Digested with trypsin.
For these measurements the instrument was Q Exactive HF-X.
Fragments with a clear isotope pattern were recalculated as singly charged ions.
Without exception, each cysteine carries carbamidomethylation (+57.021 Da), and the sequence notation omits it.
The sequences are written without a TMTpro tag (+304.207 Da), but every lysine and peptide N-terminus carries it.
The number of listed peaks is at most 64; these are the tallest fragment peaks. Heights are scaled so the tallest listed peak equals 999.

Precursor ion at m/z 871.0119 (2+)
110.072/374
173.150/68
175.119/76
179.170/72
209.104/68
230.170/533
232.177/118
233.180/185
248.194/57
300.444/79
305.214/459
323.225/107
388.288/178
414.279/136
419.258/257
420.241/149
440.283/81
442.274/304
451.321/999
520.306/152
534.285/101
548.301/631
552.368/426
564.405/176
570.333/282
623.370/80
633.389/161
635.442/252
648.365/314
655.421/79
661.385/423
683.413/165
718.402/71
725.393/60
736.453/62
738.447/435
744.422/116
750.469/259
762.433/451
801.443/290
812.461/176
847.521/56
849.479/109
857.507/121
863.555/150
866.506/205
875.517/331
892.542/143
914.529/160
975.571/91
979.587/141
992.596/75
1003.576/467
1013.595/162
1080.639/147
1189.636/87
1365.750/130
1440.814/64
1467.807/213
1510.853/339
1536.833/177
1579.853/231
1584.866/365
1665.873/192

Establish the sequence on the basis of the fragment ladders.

Precursor at m/z 871.0119 and 2+, hence neutral mass 1740.009 Da.

y fragments, read from the C-terminus, starting with one water and one proton (19.018):
y1 451.321: +432.303 = K(+304.21)
y2 552.368: +101.047 = T
y3 738.447: +186.079 = W
y4 866.506: +128.059 = Q
y5 979.587: +113.081 = L/I
y6 1080.639: +101.052 = T
Gap from the last y ion to MH+: 660.38 = an unassigned stretch

b ladder, read from the N-terminal end, beginning with a proton (1.007):
b1 419.258: +418.251 = N with the terminal +304.21
b2 548.301: +129.043 = E
b3 661.385: +113.084 = L/I
b4 762.433: +101.048 = T
b5 875.517: +113.084 = L/I
b6 1003.576: +128.059 = Q
Whole peptide (MH+, less water) minus the last b ion: 719.43 = an unassigned stretch

So the match is NEITLQWTK, and its mass works out to 1740.007 Da. The ladders do not distinguish L from I.

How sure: near certain, 99%
Interpreted peaks: 451.321 [y1+]; 548.301 [b2+]; 1003.576 [b6+]; 305.214 [whole tag]; 762.433 [b4+]; 738.447 [y3+]; 552.368 [y2+]; 661.385 [b3+]; 875.517 [b5+]; 419.258 [b1+]; 866.506 [y4+]; 633.389 [a3+]; 520.306 [a2+]; 1080.639 [y6+]; 979.587 [y5+]; 857.507 [b5-H2O+]; 744.422 [b4-H2O+]; 849.479 [y4-NH3+]; 847.521 [a5+]